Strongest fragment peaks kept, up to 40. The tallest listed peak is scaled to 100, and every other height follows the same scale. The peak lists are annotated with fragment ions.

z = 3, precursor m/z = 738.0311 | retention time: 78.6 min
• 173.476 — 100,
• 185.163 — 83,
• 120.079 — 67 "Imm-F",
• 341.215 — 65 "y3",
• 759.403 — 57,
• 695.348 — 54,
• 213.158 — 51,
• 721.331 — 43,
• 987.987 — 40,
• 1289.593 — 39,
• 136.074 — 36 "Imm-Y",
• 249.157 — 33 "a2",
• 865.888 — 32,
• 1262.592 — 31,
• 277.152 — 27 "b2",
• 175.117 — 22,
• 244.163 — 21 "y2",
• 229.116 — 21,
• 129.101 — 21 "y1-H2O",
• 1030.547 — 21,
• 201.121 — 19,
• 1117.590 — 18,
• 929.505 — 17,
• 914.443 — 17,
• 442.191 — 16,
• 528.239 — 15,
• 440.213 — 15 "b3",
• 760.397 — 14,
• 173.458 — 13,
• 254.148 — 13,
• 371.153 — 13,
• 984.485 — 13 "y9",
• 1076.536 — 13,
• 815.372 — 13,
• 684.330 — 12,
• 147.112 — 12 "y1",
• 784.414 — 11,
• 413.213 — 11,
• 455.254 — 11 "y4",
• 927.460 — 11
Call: IYYVTDPAGTFC[Carbamidomethyl]NAALNPPK
ID confidence: highly likely, 90%
Close rivals: n/a
Chemical formula: C101H150N24O30S
Calculated mass: 2211.0670 Da
Bonds covered: 7 of 19

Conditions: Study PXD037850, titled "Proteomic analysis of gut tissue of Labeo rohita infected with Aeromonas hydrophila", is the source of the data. Sample source (organism): Labeo rohita. The sample: material: intestine tissue; treatment: vehicle (PBS injection); time: 48 hours post infection. Protease for the digest: trypsin. Setup: Orbitrap Fusion, HCD.